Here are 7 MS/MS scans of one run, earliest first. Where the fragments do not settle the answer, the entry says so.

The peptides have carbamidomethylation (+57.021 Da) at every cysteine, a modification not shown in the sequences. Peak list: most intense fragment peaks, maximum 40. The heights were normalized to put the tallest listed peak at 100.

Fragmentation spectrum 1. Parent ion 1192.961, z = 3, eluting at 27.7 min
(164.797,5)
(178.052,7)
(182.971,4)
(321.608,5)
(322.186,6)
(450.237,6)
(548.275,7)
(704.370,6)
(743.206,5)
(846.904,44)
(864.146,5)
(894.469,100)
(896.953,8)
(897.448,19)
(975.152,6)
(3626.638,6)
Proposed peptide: not identified

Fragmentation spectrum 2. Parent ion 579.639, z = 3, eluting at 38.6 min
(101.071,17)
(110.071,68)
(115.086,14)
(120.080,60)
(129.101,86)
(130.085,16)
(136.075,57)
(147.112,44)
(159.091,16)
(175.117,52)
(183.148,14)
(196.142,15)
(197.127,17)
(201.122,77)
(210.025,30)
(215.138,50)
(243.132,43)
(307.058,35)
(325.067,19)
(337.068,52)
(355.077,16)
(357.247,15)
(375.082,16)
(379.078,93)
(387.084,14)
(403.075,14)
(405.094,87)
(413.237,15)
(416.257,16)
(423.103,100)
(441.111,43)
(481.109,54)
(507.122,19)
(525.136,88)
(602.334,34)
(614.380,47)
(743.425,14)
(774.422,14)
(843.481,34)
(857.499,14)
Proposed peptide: no reliable match

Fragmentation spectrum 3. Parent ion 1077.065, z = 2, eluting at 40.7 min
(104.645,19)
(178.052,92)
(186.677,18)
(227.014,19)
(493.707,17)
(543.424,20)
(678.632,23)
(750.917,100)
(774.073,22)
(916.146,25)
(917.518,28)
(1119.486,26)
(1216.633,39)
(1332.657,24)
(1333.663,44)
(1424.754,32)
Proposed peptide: ALSESQLPQPGQPVTGPPPPR (prob. 55%)
Fragment assignments:
(104.645,19) [unassigned]
(178.052,92) [unassigned]
(186.677,18) [unassigned]
(227.014,19) [unassigned]
(493.707,17) [unassigned]
(543.424,20) [unassigned]
(678.632,23) [unassigned]
(750.917,100) [unassigned]
(774.073,22) [unassigned]
(916.146,25) [unassigned]
(917.518,28) [y9]
(1119.486,26) [unassigned]
(1216.633,39) [unassigned]
(1332.657,24) [unassigned]
(1333.663,44) [b13]
(1424.754,32) [y14]

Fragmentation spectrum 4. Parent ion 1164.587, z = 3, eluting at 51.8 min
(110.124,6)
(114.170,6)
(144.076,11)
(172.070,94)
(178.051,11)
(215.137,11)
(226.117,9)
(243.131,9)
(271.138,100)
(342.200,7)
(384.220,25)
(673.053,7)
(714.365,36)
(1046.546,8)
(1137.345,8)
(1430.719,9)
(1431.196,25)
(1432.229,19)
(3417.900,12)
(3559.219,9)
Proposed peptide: unknown

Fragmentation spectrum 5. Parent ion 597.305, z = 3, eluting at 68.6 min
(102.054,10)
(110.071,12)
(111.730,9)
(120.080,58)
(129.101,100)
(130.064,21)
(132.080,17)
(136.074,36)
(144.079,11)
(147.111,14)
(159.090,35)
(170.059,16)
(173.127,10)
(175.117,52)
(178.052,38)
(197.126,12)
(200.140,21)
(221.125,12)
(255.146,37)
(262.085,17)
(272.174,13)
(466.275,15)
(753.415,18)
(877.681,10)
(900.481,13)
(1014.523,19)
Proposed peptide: unidentified

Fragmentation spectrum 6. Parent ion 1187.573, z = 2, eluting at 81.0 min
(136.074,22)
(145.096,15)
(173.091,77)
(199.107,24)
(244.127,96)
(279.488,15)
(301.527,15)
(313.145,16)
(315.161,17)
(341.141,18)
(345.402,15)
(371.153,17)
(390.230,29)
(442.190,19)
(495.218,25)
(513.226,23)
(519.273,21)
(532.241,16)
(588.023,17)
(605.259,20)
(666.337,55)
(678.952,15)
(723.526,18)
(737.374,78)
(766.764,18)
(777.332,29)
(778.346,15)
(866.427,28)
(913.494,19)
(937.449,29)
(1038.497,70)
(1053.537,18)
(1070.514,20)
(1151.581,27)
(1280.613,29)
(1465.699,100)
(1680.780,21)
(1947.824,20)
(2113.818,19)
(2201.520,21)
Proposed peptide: unidentified

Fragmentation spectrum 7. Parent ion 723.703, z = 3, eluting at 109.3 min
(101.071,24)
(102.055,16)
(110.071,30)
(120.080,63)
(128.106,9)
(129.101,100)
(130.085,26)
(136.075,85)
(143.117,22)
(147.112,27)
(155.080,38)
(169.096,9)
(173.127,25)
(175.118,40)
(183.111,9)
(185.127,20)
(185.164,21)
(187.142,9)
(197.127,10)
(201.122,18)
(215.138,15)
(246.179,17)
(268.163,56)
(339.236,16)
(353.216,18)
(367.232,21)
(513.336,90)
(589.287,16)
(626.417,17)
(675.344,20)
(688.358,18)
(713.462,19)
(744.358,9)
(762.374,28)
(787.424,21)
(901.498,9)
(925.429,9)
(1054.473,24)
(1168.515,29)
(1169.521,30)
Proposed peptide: no peptide assigned

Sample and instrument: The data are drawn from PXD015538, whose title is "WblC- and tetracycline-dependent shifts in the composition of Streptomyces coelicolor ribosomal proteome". The sample was obtained from Streptomyces coelicolor A3(2). The proteins underwent trypsin digestion. Which instrument and fragmentation? Q Exactive and HCD.